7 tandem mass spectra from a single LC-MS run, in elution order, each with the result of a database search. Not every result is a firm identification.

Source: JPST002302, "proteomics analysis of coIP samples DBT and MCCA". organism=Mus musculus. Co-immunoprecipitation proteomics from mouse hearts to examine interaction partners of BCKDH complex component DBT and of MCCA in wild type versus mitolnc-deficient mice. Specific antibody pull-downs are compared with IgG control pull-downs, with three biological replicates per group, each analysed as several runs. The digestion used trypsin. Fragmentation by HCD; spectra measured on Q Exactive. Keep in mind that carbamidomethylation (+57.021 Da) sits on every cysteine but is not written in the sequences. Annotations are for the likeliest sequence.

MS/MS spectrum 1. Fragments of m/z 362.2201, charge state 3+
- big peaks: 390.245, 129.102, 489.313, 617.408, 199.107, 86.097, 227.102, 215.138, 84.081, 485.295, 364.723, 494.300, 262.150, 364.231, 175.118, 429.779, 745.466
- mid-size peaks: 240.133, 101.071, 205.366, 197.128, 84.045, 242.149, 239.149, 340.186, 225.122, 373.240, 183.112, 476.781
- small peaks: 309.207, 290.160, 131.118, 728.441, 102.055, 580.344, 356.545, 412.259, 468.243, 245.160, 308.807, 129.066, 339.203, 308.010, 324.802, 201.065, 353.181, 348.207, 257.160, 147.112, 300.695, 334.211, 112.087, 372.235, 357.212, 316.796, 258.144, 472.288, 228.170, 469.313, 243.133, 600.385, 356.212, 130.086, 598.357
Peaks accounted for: y1 at 175.118, y2 at 262.150, y3 at 390.245, y5 at 600.385, y5++ at 300.695, b2 at 242.149, b5 at 598.357, b6++ at 348.207, y3-H2O at 372.235, b2-NH3 at 225.122, b4-NH3 at 468.243, b5-H2O at 580.344, b6-H2O++ at 339.203, precursor-H2O+++ at 356.212, precursor-NH3+++ at 356.545, internal KN(deam)L at 357.212, imm(Q-NH3) at 84.045, imm(K-NH3) at 84.081, imm(L/I) at 86.097, imm(Q) at 101.071, imm(R-NH3) at 112.087
Possible peptides:
- IQKN(deam)LPKSR, probability 95%
Mass error: -1.4 ppm; Explained intensity: 32%; Cleavages seen: 6 of 8; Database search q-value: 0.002; Order not shown by the fragments: I1-Q2, K3-N4

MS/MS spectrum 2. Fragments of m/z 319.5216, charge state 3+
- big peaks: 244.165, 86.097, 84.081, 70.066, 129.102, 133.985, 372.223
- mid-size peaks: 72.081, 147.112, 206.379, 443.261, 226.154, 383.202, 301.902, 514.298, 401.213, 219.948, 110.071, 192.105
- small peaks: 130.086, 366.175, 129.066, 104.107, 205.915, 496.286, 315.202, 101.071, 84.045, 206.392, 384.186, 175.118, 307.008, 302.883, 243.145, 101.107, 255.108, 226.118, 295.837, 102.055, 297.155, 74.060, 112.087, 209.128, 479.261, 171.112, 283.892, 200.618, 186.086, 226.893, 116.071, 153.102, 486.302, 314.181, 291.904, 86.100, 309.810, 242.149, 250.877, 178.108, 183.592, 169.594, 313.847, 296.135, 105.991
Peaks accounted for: y1 at 147.112, y1++ at 74.060, y2 at 244.165, y3 at 315.202, y4 at 372.223, y5 at 443.261, b2 at 243.145, b3 at 314.181, b4 at 401.213, b5 at 514.298, y1-H2O at 129.102, y1-NH3 at 130.086, y2-H2O at 226.154, b2-NH3 at 226.118, b3-NH3 at 297.155, b4-H2O at 383.202, b4-NH3 at 384.186, b4-H2O++ at 192.105, b5-H2O at 496.286, a1 at 101.107, a5 at 486.302, precursor-NH3+++ at 313.847, internal AG-CO at 101.071, internal AG at 129.066, internal NA at 186.086, internal LAG at 242.149, imm(P) at 70.066, imm(K-NH3) at 84.081, imm(L/I) at 86.097
Possible peptides:
- KNASLAGAPK, probability 99%
Mass error: -2.2 ppm; Explained intensity: 69%; Cleavages seen: 8 of 9; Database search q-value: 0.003; Order not shown by the fragments: K1-N2

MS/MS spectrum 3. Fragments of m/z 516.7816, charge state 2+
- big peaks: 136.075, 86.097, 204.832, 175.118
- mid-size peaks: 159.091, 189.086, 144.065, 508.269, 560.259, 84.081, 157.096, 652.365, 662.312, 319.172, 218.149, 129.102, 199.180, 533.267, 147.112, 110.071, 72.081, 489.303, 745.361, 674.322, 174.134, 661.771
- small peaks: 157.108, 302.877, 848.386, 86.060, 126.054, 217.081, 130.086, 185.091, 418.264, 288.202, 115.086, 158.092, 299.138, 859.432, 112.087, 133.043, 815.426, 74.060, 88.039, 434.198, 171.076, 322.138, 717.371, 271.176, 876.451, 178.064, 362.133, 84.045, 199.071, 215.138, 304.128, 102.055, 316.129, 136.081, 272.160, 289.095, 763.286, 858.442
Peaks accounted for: y1 at 175.118, y2 at 288.202, y7 at 876.451, b5 at 674.322, b6 at 745.361, b7 at 858.442, y1-H2O at 157.108, y1-NH3 at 158.092, y2-NH3 at 271.176, y7-NH3 at 859.432, precursor-NH3++ at 508.269, imm(V) at 72.081, imm(E-H2O) at 84.045, imm(L/I) at 86.097, imm(E) at 102.055, imm(R-NH3) at 112.087, imm(W) at 159.091
Possible peptides:
- RW(diox)EVAALR, probability 85%
Mass error: -2.5 ppm; Explained intensity: 31%; Cleavages seen: 4 of 7; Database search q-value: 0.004; Order not shown by the fragments: W2-A5

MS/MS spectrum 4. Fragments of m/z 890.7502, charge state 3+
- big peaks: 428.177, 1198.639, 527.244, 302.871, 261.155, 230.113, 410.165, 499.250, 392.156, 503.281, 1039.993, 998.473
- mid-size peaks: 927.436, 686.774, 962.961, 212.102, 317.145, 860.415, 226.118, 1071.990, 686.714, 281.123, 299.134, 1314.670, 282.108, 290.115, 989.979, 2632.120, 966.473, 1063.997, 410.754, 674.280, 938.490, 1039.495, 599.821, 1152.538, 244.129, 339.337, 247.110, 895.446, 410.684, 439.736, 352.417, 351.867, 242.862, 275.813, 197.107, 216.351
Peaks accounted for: no ion series assigned
Possible peptides: unknown

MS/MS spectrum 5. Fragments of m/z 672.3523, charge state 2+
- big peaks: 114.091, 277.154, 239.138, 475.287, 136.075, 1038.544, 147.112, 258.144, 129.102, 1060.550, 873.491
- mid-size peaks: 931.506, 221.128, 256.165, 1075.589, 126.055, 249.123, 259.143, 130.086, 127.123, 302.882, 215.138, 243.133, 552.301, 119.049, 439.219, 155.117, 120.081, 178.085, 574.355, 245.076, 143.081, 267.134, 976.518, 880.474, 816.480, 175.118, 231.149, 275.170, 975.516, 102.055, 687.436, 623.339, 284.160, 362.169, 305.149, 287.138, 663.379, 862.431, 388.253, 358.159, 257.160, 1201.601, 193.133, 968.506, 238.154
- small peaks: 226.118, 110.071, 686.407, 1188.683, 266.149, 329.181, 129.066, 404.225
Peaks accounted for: y1 at 147.112, y2 at 275.170, y3 at 388.253, y4 at 475.287, y5 at 574.355, y6 at 687.436, y7 at 816.480, y8 at 931.506, y9 at 1060.550, b2 at 284.160, y1-H2O at 129.102, y1-NH3 at 130.086, y2-H2O at 257.160, y2-NH3 at 258.144, b2-H2O at 266.149, b2-NH3 at 267.134, a1 at 143.081, a2 at 256.165, internal SLQ at 329.181, internal LED at 358.159, imm(E) at 102.055
Possible peptides:
- (ac)-QLEDELVSLQK, probability 60%

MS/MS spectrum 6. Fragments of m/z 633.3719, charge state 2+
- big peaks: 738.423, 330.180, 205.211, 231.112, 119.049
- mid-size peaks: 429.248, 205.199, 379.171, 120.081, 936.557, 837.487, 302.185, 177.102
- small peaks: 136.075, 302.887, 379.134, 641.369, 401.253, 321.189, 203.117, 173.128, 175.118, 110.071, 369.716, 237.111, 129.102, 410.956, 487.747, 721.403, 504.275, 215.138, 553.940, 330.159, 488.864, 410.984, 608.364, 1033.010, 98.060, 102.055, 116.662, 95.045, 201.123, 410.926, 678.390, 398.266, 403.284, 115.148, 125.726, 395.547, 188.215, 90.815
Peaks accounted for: y1 at 175.118, y7 at 641.369, y7++ at 321.189, y8 at 738.423, y8++ at 369.716, y9 at 837.487, y10 at 936.557, b2 at 231.112, b3 at 330.180, b4 at 429.248, y8-NH3 at 721.403, a2 at 203.117, a3 at 302.185, a4 at 401.253, imm(F) at 120.081
Possible peptides:
- (+26)-FGVVVPPAVAGAR, probability 85%
Mass error: +0.0 ppm; Explained intensity: 57%; Cleavages seen: 6 of 12; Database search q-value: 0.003; Order not shown by the fragments: F1-G2, P7-A12

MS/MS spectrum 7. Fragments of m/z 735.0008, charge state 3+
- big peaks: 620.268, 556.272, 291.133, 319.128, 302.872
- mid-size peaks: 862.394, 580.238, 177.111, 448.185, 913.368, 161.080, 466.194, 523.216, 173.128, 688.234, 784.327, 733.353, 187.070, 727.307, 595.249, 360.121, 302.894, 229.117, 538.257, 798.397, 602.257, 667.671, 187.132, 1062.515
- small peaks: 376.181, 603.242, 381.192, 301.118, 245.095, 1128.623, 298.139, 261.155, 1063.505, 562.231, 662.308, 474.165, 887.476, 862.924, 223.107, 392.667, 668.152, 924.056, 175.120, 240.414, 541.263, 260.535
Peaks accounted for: y2 at 261.155, y3 at 376.181, y5 at 620.268, y6 at 733.353, y7 at 862.394, y9 at 1062.515, b2 at 319.128, b3 at 466.194, b4 at 523.216, b5 at 580.238, b6 at 727.307, b7 at 784.327, b8 at 913.368, y5-CH4SO at 556.272, y5-H2O at 602.257, y5-NH3 at 603.242, y7-CH4SO at 798.397, b2-H2O at 301.118, b3-H2O at 448.185, b5-H2O at 562.231, a2 at 291.133, internal GE at 187.070, internal EV at 229.117, internal PM(ox) at 245.095, internal PM(ox)D at 360.121, internal PM(ox)DN at 474.165
Possible peptides:
- (+26)-EYFGGFGEVESIELPM(ox)DNK, probability 90%
Mass error: -1.0 ppm; Explained intensity: 65%; Cleavages seen: 13 of 18; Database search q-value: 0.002; Order not shown by the fragments: E1-Y2, V9-E10, S11-I12, P15-M16, N18-K19